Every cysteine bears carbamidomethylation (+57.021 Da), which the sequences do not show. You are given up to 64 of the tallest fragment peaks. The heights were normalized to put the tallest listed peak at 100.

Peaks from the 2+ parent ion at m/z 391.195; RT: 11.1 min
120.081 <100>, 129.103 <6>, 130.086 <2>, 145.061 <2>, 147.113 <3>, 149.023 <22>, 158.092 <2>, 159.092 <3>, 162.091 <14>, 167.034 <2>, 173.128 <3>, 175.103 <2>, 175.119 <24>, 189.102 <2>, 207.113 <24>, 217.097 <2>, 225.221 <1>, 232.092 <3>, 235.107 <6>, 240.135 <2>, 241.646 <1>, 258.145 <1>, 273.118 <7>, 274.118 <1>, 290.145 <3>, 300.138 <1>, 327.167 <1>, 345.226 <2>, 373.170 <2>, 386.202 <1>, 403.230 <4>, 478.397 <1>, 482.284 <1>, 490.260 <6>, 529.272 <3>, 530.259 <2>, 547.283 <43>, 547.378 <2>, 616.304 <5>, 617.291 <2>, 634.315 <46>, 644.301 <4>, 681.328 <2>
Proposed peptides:
1) FSGSLDR [very high]
Modified residues: none | Chemical formula: C33H52N10O12 | Theoretical neutral mass: 780.3766 Da | Intensity explained: 79% | Backbone bonds with an ion: 6 of 6 | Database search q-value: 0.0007 | Taxon: Homo sapiens | Observed mass: 780.375 Da | Residues the ladder does not order: none
Identified fragments: y(1)+ = 175.119 | y(2)+ = 290.145 | y(3)+ = 403.230 | y(4)+ = 490.260 | y(5)+ = 547.283 | y(6)+ = 634.315 | b(2)+ = 235.107 | y(1)-NH3+ = 158.092 | y(2)-NH3+ = 273.118 | y(3)-NH3+ = 386.202 | y(5)-H2O+ = 529.272 | y(5)-NH3+ = 530.259 | y(6)-H2O+ = 616.304 | y(6)-NH3+ = 617.291 | b(2)-H2O+ = 217.097 | b(3)-H2O+ = 274.118 | a(2)+ = 207.113 | int SG = 145.061 | int SGS = 232.092 | int GSL-H2O = 240.135 | int GSL = 258.145 | int GSLD = 373.170 | immonium F = 120.081

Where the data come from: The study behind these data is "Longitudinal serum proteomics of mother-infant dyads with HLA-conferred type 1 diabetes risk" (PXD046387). Taxonomy: Homo sapiens. Digest: trypsin. Acquisition: HCD on Q Exactive HF.